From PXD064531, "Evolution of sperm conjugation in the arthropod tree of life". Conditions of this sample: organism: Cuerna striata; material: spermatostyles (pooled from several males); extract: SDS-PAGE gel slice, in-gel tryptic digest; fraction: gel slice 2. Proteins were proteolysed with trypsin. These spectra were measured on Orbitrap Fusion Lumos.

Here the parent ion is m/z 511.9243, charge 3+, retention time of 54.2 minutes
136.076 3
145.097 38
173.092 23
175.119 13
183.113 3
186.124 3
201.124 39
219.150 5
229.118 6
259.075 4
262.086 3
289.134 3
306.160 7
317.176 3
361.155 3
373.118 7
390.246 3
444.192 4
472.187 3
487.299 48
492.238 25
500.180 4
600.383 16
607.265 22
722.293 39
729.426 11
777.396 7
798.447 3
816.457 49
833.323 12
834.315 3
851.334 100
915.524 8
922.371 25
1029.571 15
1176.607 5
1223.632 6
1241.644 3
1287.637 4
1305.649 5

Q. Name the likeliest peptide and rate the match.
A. DLEM(ox)NVSELPSKR
How sure: 99%

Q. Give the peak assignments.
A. {"175.119": "y1+", "201.124": "a2+", "229.118": "b2+", "361.155": "M(ox)NV internal", "390.246": "y3+", "487.299": "y4+", "600.383": "y5+", "729.426": "y6+", "798.447": "y7-H2O+", "816.457": "y7+", "915.524": "y8+", "1029.571": "y9+", "1176.607": "y10+", "1241.644": "y11-CH4SO+", "1287.637": "y11-H2O+", "1305.649": "y11+"}
Likely interfering peptide: TAEDDWMR, 2+, precursor 512.21. Ions: b2+ 173.092, y2+ 306.160, y3+ 492.238, y4+ 607.265, y5+ 722.293, y6+ 851.334, y7+ 922.371